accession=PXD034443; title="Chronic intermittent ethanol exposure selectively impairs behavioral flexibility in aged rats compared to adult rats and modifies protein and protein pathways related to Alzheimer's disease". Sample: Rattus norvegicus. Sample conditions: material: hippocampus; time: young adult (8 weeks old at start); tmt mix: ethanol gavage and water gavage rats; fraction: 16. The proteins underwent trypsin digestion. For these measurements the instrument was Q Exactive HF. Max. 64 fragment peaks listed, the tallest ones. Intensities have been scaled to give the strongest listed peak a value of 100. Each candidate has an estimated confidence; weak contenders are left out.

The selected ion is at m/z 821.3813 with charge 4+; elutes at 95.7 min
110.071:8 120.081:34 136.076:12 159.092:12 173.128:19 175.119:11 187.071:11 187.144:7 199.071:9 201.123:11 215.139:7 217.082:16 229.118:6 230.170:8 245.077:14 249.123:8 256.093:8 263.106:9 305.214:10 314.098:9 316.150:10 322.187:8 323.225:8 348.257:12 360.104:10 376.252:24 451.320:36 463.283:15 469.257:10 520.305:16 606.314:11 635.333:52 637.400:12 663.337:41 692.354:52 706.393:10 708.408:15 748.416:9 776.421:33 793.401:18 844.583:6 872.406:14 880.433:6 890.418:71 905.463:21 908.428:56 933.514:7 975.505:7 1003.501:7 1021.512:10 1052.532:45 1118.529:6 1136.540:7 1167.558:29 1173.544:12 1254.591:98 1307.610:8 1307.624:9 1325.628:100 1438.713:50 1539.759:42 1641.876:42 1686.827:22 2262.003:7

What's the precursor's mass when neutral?
M = (m/z − 1.00728) × 4 = 3281.496 Da.

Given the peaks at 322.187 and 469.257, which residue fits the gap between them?
The observed gap, 147.070, agrees with the residue mass of phenylalanine (F), 147.068.

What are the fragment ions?
110.071 -> H immonium | 120.081 -> F immonium | 173.128 -> int(SL-CO) | 175.119 -> y1 | 187.071 -> int(GE) | 187.144 -> int(TL-CO) | 199.071 -> int(ES-H2O) | 201.123 -> int(SL) | 215.139 -> int(TL) | 217.082 -> int(ES) | 229.118 -> int(LD) | 245.077 -> int(DE) | 249.123 -> int(FT) | 305.214 -> cleaved tag | 316.150 -> int(SLD) | 322.187 -> y2 | 348.257 -> a1 | 360.104 -> int(DED) | 376.252 -> b1 | 463.283 -> b2 | 469.257 -> y3 | 520.305 -> b3 | 606.314 -> y4 | 635.333 -> b4 | 663.337 -> y5 | 692.354 -> b5 | 776.421 -> y6 | 880.433 -> a7 | 890.418 -> b7-H2O | 905.463 -> y7 | 908.428 -> b7 | 1003.501 -> b8-H2O | 1021.512 -> b8 | 1052.532 -> y8 | 1118.529 -> b9-H2O | 1136.540 -> b9 | 1167.558 -> y9 | 1254.591 -> y10 | 1307.610 -> y11-H2O | 1325.628 -> y11 | 1438.713 -> y12 | 1539.759 -> y13 | 1686.827 -> y14 | 2262.003 -> y19

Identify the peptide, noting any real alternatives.
1. [TMTpro]-ASGDGESLDEDSEFTLASDFEIGHFFR (confidence 99%)

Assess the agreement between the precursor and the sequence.
The mass error is 0.0 ppm, as the calculated m/z is 821.3813.

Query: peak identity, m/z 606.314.
m/z 606.314 corresponds to y4, i.e. the last 4 residues (HFFR), charge 1+.